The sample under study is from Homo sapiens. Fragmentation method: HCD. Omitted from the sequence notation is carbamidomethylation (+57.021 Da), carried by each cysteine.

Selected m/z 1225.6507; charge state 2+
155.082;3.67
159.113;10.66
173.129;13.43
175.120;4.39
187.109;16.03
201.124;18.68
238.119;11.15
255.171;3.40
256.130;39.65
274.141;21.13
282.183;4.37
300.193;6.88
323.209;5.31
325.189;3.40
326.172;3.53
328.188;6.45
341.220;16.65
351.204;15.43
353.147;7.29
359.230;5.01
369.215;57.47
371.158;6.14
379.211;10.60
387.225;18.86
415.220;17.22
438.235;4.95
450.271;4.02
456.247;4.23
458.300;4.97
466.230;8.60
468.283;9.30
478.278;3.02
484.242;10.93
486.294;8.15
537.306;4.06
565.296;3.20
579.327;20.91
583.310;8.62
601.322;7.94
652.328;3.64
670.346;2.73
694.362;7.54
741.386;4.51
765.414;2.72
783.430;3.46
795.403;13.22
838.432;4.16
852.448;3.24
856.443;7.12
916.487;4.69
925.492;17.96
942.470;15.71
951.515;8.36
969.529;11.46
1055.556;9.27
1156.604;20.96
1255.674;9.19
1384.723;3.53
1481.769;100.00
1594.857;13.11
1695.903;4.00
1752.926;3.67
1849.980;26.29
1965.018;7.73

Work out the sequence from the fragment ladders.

The 2+ precursor at m/z 1225.6507 corresponds to a neutral mass of 2449.287 Da.

Beginning at water plus a proton (19.018), read the y ions from the C-terminus:
y1 175.120: +156.102 = R
y3 379.211: +204.091 = a gap consistent with F + G
y4 478.278: +99.067 = V
y5 579.327: +101.049 = T
y6 694.362: +115.035 = D
y7 795.403: +101.041 = T
y8 942.470: +147.067 = F
y9 1055.556: +113.086 = L/I
y10 1156.604: +101.048 = T
y11 1255.674: +99.070 = V
y12 1384.723: +129.049 = E
y13 1481.769: +97.046 = P
y14 1594.857: +113.088 = L/I
y15 1695.903: +101.046 = T
y16 1752.926: +57.023 = G
y17 1849.980: +97.054 = P
y18 1965.018: +115.038 = D
Gap between the last y ion and the whole peptide (MH+): 485.28 = an unread stretch

The b series goes from the N-terminus, and its starting value is a proton (1.007):
b2 187.109: +186.102 = a gap consistent with S + V
b3 274.141: +87.032 = S
b4 387.225: +113.084 = L/I
b5 486.294: +99.069 = V
b6 601.322: +115.028 = D
b ion 856.443: +255.121 = an unread stretch
b ion 969.529: +113.086 = L/I

From these steps alone: <186.102>SLVDPGTLPEVTLFTDTV<204.091>R. L = Leu or Ile.

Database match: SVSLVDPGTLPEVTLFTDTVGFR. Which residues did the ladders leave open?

186.102 = SV (calculated 186.100)
204.091 = GF (calculated 204.090)
Calculated mass 2449.274 Da; observed 2449.287 Da.

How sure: very strong, 99%
Interpreted peaks: int PG 155.082; a2 159.113; int SL-CO 173.129; y1 175.120; b2 187.109; int SL 201.124; b3-H2O 256.130; b3 274.141; int VSL-H2O 282.183; int VSL 300.193; int PEV 326.172; int LVD 328.188; a4 359.230; b4-H2O 369.215; int DPGT 371.158; y3 379.211; b4 387.225; int SLVD 415.220; a5 458.300; b5-H2O 468.283; y4 478.278; b5 486.294; y5 579.327; b6-H2O 583.310; b6 601.322; y6 694.362; y13++ 741.386; y7 795.403; b9-H2O 838.432; b9 856.443; y17-H2O++ 916.487; y17++ 925.492; y8 942.470; b10-H2O 951.515; b10 969.529; y9 1055.556; y10 1156.604; y11 1255.674; y12 1384.723; y13 1481.769; y14 1594.857; y15 1695.903; y16 1752.926; y17 1849.980; y18 1965.018